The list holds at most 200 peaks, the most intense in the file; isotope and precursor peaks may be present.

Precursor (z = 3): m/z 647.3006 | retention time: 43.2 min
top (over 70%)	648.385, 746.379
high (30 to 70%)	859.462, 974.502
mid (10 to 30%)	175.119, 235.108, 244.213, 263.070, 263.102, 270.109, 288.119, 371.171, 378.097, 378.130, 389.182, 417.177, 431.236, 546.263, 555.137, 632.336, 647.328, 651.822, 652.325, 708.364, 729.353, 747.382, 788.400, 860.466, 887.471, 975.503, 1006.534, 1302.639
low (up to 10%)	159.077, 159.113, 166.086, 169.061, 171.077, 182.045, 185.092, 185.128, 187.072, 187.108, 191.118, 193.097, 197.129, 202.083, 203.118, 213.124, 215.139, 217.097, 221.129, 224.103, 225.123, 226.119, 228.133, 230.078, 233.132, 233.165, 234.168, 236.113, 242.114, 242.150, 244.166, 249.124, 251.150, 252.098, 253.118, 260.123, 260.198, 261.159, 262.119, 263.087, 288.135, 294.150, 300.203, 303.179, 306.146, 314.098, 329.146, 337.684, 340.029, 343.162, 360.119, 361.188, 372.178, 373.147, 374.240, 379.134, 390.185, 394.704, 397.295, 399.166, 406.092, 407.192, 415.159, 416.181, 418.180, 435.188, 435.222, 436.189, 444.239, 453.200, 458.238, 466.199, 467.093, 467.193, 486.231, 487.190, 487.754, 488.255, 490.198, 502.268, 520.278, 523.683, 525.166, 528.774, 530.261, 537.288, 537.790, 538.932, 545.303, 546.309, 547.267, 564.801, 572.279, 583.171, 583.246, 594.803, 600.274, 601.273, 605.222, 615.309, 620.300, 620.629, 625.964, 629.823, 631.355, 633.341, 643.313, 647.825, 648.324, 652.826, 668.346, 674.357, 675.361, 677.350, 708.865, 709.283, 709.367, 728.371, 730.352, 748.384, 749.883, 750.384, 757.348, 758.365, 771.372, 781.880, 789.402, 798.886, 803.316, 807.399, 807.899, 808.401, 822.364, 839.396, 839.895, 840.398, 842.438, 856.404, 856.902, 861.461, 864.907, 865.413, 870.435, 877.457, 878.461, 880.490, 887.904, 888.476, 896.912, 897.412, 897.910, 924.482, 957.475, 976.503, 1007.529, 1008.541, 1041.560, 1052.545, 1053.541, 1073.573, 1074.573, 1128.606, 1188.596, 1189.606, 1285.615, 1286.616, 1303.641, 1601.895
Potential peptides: {"FDDM[+15.9949]INDVSVNKDQQR": "confident, 99%"}
Theoretical neutral mass: 1938.8742 Da | Backbone bonds with an ion: 15 of 15 | Protein match: Phosphotransferase (EHI_098290, A0A8U0WP42) | Measured neutral mass: 1938.880 Da | Order taken from the database: none
Annotation:
ion	m/z
y1	175.119
a2	235.108
a2 isotope	236.113
b2	263.102
y2	303.179
internal-NDV	329.146
y5++	337.684
internal-IND	343.162
b3-H2O	360.119
internal-DDM[+15.9949]	378.097
b3	378.130
b3 isotope	379.134
y6++	394.704
y3	431.236
y7++	444.239
internal-NKDQ	486.231
y8++	487.754
y8++ isotope	488.255
internal-DM[+15.9949]IN	490.198
b4	525.166
y9-NH3++	528.774
y9++	537.288
y9++ isotope	537.790
y4	546.263
y4 isotope	547.267
y10++	594.803
precursor-CH4SO+++	625.964
y11-NH3++	643.313
y11++	651.822
y11++ isotope	652.325
y11++ 2nd isotope	652.826
y5	674.357
y5 isotope	675.361
y12++	708.364
y12++ isotope	708.865
y12++ 2nd isotope	709.367
y13-CH4SO++	749.883
y13-CH4SO++ isotope	750.384
y6-NH3	771.372
y13++	781.880
y6	788.400
y6 isotope	789.402
b7-CH4SO	803.316
y14-CH4SO++	807.399
y14-CH4SO++ isotope	807.899
y14-CH4SO++ 2nd isotope	808.401
y14++	839.396
y14++ isotope	839.895
y14++ 2nd isotope	840.398
y15-CH4SO++	864.907
y15-CH4SO++ isotope	865.413
y7-NH3	870.435
y7	887.471
y15-H2O++	887.904
y7 isotope	888.476
y15++	896.912
y15++ isotope	897.412
y15++ 2nd isotope	897.910
y8-NH3	957.475
y8	974.502
y8 isotope	975.503
y8 2nd isotope	976.503
y9	1073.573
y9 isotope	1074.573
y10	1188.596
y10 isotope	1189.606
y11-NH3	1285.615
y11-NH3 isotope	1286.616
y11	1302.639
y11 isotope	1303.641
Apparently also in the isolation window: EGTFINSGNNIK, 2+, precursor 647.33. Ions: b2 187.072, y2 260.198, b3 288.119, y3 374.240, b4 435.188, y5 545.303, y6 632.336, y7 746.379, y8 859.462, y9 1006.534

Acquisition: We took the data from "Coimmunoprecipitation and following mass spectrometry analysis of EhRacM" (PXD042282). Organism(s): Entamoeba histolytica HM-1:IMSS. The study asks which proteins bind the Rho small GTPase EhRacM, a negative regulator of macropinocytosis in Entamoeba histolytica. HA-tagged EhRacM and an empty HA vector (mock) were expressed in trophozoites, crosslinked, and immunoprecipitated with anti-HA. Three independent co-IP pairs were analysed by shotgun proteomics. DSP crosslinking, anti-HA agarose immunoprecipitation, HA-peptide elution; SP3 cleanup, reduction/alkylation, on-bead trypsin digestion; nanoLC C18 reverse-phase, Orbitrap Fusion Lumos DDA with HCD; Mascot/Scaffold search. Experimental condition: strain: HM-1:IMSS; material: trophozoites; genotype: HA-EhRacM overexpression; treatment: DSP crosslinking; medium: BIS medium; extract: anti-HA co-immunoprecipitation eluate. Enzymatic digestion was performed using trypsin. Analysis was carried out on Orbitrap Fusion Lumos.